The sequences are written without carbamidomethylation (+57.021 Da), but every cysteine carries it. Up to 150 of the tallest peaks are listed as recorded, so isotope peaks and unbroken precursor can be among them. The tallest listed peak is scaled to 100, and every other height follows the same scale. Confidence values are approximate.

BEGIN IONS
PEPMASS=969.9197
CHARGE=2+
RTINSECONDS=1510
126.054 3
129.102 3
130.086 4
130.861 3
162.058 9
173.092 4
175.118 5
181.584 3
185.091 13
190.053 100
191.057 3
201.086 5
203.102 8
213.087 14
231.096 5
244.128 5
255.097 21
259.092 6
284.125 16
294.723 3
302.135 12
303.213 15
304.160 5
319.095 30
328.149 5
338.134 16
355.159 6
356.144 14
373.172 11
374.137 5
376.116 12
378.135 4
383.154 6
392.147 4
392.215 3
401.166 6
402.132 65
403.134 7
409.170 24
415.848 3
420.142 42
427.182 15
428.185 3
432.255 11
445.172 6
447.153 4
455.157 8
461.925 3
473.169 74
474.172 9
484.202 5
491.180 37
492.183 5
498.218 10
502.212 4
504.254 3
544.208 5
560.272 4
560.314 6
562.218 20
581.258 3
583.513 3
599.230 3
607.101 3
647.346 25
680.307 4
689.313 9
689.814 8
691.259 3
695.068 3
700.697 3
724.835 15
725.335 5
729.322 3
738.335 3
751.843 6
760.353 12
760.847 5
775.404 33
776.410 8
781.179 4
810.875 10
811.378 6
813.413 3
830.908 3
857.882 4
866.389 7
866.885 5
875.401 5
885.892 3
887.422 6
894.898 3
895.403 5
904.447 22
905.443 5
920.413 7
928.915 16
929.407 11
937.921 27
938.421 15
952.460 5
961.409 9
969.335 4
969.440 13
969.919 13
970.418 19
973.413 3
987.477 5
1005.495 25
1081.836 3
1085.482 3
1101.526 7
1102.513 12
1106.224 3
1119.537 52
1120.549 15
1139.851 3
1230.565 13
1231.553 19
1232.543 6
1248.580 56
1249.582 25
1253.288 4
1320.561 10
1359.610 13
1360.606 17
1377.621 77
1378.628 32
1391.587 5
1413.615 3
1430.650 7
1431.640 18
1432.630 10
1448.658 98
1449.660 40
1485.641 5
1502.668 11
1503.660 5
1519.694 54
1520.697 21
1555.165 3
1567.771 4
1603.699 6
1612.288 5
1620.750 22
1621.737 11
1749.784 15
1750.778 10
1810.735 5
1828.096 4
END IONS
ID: (ac)-M(ox)ETAAEENTEQSQERK
How sure: confident
Modifications: acetylation on the N-terminus and oxidation on M1
Chemical formula: C75H123N23O35S
Matched intensity: 81%
Bonds covered: 14 of 15
From protein: Neuronal membrane glycoprotein M6-b (GPM6B, Q13491)
Residues: 5-20
Fragment assignments: 190.053: b1 | 1448.658: y12 | 1377.621: y11 | 473.169: b4-18 | 402.132: b3-18 | 1248.580: y10 | 1519.694: y13 | 1119.537: y9 | 420.142: b3 | 1449.660: y12 isotope | 491.180: b4 | 775.404: y6 | 1378.628: y11 isotope | 319.095: b2 | 937.921: precursor-64^2+ | 647.346: y5 | 1005.495: y8 | 1249.582: y10 isotope | 1620.750: y14 | 904.447: y7 | 1520.697: y13 isotope | 255.097: b2-64 | 562.218: b5 | 1231.553: y10-17 | 970.418: precursor^2+ isotope | 1431.640: y12-17 | 1360.606: y11-17 | 284.125: ETA-18 internal | 303.213: y2 | 724.835: y12^2+ | 427.182: b4-64 | 1120.549: y9 isotope | 938.421: precursor-64^2+ isotope | 1749.784: y15 | 356.144: b3-64 | 213.087: ET-18 internal | 1230.565: y10-18 | 969.919: precursor^2+ | 1359.610: y11-18 | 1102.513: y9-17 | 760.353: y13^2+ | 302.135: ETA internal | 373.172: ETAA internal | 432.255: y3 | 1502.668: y13-17 | 810.875: y14^2+ | 498.218: b5-64 | 1750.778: y15 isotope | 689.313: y11^2+ | 961.409: precursor-17^2+ | 162.058: a1 | 474.172: b4-18 isotope | 776.410: y6 isotope | 203.102: ET-28 internal | 689.814: y11^2+ isotope | 1430.650: y12-18 | 1101.526: y9-18 | 866.389: y15-18^2+ | 403.134: b3-18 isotope | 751.843: y13-17^2+ | 259.092: EE internal | 560.314: y4 | 401.166: AAEE internal | 811.378: y14^2+ isotope | 887.422: y7-17 | 866.885: y15-18^2+ isotope | 875.401: y15^2+ | 987.477: y8-18 | 1503.660: y13-17 isotope | 244.128: TAA internal | 725.335: y12^2+ isotope | 231.096: ET internal | 201.086: AE internal | 492.183: b4 isotope | 544.208: b5-18 | 905.443: y7 isotope | 392.147: a3 | 130.086: y1-17 | 560.272: y9^2+ | 680.307: y11-18^2+ | 173.092: TA internal | 691.259: b6 | 129.102: y1-18 | 428.185: b4-64 isotope | 191.057: b1 isotope

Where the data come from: The sample is from Homo sapiens. Peptides were fragmented with HCD.